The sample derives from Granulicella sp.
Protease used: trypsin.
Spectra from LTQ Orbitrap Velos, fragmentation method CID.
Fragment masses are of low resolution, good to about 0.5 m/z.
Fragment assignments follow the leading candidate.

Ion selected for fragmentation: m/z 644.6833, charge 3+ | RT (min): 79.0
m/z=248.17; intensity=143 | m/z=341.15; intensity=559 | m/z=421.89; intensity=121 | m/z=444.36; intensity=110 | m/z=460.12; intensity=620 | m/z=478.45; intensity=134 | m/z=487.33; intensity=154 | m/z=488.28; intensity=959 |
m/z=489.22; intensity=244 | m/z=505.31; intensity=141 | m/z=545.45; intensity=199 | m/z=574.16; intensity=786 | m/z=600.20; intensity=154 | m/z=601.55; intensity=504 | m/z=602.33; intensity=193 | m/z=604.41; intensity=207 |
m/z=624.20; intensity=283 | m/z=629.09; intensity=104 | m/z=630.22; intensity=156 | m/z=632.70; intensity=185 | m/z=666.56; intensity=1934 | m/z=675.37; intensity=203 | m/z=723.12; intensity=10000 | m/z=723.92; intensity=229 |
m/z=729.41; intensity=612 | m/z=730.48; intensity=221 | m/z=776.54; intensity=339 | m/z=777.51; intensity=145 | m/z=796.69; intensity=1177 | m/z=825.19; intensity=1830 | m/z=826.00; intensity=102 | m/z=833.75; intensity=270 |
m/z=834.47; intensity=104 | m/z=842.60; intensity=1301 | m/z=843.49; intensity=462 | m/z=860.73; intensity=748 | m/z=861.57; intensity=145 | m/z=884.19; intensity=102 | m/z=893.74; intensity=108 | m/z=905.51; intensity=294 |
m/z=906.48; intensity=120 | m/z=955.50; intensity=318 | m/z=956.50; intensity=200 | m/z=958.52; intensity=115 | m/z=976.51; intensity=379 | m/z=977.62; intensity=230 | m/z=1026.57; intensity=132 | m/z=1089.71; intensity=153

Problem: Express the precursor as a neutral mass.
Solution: In daltons, 1931.028, from (m/z − 1.00728) × 3.

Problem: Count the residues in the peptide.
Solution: Number of residues: 18.

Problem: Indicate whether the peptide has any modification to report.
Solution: Yes. The peptide carries the following: cyclisation to pyroglutamate on the N-terminus.

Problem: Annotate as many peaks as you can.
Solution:
604.41: y(5)
675.37: y(6) +A
776.54: y(7) +T
905.51: y(8) +E
976.51: y(9) +A
1089.71: y(10) +L
666.56: y(12)^2+ +EL
723.12: y(13)^2+ +L
796.69: y(14)^2+ +F
825.19: y(15)^2+ +G
860.73: y(16)^2+ +A
574.16: y(16)^3+
341.15: b(4)
488.28: b(5) +F
489.22: b(5) M+1
777.51: y(7) M+1
906.48: y(8) M+1
977.62: y(9) M+1

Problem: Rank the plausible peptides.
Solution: [-17.0265]-QTAGFLELLAETAVKETK
Confidence: 99%
Runners-up: nothing close

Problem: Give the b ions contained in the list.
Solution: b4 and b5.

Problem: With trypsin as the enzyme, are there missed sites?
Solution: Cleavage was missed after K15, for a total of 1.

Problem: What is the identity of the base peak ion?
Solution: Identity of m/z 723.12: y(13)^2+ - the last 13 residues (LELLAETAVKETK), charge 2+.

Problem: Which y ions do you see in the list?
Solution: y5, y6, y7, y8, y9, y10, y12, y13, y14, y15 and y16.